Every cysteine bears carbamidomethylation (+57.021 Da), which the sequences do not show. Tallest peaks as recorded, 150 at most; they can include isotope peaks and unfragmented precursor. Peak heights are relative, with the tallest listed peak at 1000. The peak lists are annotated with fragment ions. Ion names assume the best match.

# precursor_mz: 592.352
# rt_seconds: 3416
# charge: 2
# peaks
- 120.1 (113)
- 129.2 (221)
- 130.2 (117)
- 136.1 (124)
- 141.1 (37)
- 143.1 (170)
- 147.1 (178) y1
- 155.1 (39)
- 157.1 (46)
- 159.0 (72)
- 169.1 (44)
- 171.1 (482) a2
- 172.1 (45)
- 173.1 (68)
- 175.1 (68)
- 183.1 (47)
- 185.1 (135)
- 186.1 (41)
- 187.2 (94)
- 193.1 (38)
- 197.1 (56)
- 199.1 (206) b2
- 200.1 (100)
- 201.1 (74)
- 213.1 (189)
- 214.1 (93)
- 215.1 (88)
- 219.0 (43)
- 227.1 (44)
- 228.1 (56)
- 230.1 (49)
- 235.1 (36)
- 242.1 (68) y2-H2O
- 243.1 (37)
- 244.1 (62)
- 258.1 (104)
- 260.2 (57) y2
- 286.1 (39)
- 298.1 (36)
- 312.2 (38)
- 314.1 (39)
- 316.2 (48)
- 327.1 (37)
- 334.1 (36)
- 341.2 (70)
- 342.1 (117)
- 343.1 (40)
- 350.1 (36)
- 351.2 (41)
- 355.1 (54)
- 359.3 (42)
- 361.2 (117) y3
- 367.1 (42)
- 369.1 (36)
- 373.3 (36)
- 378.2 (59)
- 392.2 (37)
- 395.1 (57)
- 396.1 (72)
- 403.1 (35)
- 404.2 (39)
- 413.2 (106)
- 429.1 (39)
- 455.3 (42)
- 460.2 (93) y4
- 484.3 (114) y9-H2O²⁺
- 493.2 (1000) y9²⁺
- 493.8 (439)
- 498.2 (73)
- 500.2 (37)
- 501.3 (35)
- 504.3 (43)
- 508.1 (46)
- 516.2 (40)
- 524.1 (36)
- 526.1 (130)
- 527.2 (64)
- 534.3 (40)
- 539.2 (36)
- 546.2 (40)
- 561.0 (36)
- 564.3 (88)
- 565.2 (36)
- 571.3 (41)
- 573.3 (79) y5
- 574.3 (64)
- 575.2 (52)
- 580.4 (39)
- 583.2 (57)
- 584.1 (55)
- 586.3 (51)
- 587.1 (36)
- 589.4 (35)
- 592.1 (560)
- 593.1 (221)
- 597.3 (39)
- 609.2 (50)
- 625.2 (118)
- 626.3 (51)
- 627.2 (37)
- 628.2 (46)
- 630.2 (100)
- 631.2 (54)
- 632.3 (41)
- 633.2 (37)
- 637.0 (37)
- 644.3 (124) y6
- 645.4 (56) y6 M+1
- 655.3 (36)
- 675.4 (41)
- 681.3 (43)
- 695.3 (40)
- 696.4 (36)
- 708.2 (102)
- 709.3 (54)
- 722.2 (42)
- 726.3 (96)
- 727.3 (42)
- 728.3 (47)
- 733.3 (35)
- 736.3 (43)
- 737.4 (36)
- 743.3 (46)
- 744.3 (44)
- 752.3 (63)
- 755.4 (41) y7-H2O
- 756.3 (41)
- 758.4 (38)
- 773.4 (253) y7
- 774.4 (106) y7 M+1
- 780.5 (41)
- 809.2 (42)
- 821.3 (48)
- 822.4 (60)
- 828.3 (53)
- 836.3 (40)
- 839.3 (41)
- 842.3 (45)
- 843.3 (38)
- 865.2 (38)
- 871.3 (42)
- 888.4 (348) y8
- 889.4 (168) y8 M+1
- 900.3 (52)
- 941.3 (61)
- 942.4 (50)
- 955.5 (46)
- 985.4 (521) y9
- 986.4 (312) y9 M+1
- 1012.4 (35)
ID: VVPDEALVTIK
Match confidence: 0.99
Matched intensity: 34% | Cleavages seen: 9 of 10 | Protein match: Calx-beta domain-containing protein (A0A913YH66) | Organism: Exaiptasia diaphana | Measured neutral mass: 1182.689 Da

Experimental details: Material from Exaiptasia diaphana was analysed. Sample details: material: host tissue fraction (symbionts removed). The peptides result from digestion with trypsin. For these measurements the instrument was Orbitrap Fusion Lumos and fragmentation was done by HCD. Expect fragment mass errors of up to 0.5 m/z.